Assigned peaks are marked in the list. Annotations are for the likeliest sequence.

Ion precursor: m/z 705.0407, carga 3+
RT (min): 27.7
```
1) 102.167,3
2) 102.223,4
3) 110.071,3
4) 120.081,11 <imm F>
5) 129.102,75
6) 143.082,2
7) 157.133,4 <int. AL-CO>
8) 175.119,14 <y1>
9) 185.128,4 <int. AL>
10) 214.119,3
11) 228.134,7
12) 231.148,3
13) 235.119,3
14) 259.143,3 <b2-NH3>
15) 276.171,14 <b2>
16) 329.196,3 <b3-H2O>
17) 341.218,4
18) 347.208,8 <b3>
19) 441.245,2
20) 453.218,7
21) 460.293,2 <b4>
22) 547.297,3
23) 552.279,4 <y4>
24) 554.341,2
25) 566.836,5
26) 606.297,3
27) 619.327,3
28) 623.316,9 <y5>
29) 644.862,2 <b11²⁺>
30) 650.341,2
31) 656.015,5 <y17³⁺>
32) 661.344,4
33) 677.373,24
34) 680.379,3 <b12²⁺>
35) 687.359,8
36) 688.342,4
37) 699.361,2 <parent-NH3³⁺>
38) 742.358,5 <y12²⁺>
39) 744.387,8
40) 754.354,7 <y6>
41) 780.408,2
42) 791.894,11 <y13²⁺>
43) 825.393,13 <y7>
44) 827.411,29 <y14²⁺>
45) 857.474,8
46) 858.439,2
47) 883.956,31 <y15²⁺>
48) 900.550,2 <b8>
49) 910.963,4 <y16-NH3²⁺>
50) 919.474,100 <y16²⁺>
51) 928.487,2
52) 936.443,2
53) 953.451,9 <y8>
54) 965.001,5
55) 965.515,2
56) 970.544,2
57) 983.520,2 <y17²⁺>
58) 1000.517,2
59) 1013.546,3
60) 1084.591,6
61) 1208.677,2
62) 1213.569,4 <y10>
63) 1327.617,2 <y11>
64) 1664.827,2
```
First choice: FKALAVRNPYQAMAVYDR
ID confidence: 0.99
Modifications: none; Formula: C96H149N27O25S; Error: +3.0 ppm; Explained intensity: 58%; Backbone bonds with an ion: 14 of 17; From protein: Uncharacterized protein (Amuc_1473, B2UL22); Location: 166-183; Organism: Akkermansia muciniphila; Measured neutral mass: 2112.100 Da

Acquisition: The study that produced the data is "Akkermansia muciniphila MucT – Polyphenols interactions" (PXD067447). In terms of species, the sample is from Akkermansia muciniphila ATCC BAA-835. Sample details: strain: MucT (ATCC BAA-835); material: cells; medium: basal medium; treatment: vehicle control; time: 21 h. Digestion was done with trypsin. Precursors were fragmented using HCD; instrument: Orbitrap Exploris 480.